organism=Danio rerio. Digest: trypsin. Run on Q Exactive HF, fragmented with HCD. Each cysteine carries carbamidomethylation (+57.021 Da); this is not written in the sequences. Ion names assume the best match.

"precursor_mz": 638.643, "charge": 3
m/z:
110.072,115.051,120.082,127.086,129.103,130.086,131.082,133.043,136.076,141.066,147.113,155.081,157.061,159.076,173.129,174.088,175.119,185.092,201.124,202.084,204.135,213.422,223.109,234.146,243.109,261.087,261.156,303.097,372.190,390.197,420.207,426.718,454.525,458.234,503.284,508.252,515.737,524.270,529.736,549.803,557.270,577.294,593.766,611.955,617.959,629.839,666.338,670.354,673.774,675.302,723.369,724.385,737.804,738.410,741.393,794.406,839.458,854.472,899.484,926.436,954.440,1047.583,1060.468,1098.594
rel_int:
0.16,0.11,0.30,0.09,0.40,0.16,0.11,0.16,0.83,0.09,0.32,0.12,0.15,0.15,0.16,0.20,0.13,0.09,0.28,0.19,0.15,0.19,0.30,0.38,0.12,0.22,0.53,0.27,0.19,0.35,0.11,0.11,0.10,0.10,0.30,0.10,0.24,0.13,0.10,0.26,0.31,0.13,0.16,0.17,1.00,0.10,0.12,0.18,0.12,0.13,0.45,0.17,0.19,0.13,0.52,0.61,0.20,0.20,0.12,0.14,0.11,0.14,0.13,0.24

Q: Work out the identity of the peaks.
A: y7 741.393, y1-H2O 129.103, y2 234.146, y1 147.113, y5 557.270, Imm-F 120.082, b2 201.124, y10++ 549.803, y10 1098.594, y8 854.472, y6 670.354, Imm-H 110.072, y1-NH3 130.086, a2 173.129, b9 1060.468, y4 420.207

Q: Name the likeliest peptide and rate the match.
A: ISNQEEDPFIAIHADSK [90%]